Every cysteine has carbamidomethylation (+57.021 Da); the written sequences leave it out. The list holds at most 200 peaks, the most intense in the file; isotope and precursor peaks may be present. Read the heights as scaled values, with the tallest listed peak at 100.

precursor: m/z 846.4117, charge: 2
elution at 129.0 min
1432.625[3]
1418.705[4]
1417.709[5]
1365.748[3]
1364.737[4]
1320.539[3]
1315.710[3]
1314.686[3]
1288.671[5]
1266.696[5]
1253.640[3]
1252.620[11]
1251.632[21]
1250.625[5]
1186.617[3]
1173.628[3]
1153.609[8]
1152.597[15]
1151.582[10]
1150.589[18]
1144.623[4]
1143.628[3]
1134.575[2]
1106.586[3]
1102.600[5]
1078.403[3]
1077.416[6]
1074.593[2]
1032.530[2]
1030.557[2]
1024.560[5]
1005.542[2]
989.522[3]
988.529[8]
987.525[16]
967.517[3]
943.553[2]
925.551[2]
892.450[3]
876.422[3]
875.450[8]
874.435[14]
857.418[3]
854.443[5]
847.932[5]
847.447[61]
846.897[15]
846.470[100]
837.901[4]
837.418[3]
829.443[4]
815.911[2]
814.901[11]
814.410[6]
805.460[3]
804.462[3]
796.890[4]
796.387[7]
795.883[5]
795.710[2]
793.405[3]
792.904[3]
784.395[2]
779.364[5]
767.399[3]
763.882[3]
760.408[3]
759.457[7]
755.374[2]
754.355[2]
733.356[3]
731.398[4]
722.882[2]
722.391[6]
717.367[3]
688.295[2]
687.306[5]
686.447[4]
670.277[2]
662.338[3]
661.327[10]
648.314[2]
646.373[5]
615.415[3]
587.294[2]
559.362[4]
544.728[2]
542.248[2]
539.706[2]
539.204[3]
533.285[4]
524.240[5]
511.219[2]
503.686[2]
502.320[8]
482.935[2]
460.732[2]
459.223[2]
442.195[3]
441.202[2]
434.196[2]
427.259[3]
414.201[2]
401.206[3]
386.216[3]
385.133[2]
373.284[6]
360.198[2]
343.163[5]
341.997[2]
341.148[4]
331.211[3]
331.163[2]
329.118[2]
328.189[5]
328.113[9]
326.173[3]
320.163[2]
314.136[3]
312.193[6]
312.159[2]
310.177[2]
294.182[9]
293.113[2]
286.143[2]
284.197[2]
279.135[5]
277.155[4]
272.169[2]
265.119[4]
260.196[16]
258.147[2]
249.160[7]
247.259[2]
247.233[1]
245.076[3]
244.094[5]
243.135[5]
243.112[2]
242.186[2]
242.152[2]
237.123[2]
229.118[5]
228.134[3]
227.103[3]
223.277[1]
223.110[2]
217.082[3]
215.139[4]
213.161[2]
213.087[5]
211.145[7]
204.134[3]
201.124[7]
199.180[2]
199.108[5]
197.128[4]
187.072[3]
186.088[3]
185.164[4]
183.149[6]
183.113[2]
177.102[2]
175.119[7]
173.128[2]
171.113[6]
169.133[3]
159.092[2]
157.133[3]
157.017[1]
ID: DDPLTYLNVSNEGVR (almost certain, 99%)
Mods: none | Formula: C72H114N20O27 | Calculated mass: 1690.8162 Da | Share of listed intensity explained: 20% | Bonds covered: 10 of 14 | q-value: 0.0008 | From protein: Acetoin utilization protein (acuC2, O67877)
Ions assigned:
| m/z | ion |
|---|---|
| 175.119 | y1 +R |
| 331.211 | y3 +GV |
| 661.327 | y6 +SNE |
| 760.408 | y7 +V |
| 874.435 | y8 +N |
| 987.525 | y9 +L |
| 1150.589 | y10 +Y |
| 1251.632 | y11 +T |
| 1364.737 | y12 +L |
| 731.398 | y13^2+ +P |
| 328.113 | b3 +DDP |
| 441.202 | b4 +L |
| 542.248 | b5 +T |
| 857.418 | y8-17 |
| 722.391 | y13-18^2+ |
| 722.882 | y13-17^2+ |
| 524.240 | b5-18 |
| 687.306 | b6-18 |
| 837.418 | precursor-18^2+ |
| 837.901 | precursor-17^2+ |
| 286.143 | internal EGV |
| 294.182 | internal PLT-18 |
| 312.193 | internal PLT |
| 326.173 | internal DPL |
| 329.118 | b3 isotope |
| 988.529 | y9 isotope |
| 1365.748 | y12 isotope |
Probably co-isolated: EVVVIGAGISGLSTAYR, charge 2, m/z 846.47; its peaks: b2 229.118, b3 328.189, b4 427.259, y8 854.443, y9 967.517, y12 1152.597

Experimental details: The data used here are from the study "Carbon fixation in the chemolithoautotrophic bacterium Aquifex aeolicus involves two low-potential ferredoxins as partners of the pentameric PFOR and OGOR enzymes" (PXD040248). Sample source (organism): Aquifex aeolicus. Conditions of this sample: strain: VF5; material: cells; medium: SME mineral medium with thiosulfate under H2/CO2; time: late exponential phase; extract: total protein extract (5% SDS), S-Trap digestion. Protein digestion was performed with trypsin. Instrument: Q Exactive (fragmentation by HCD).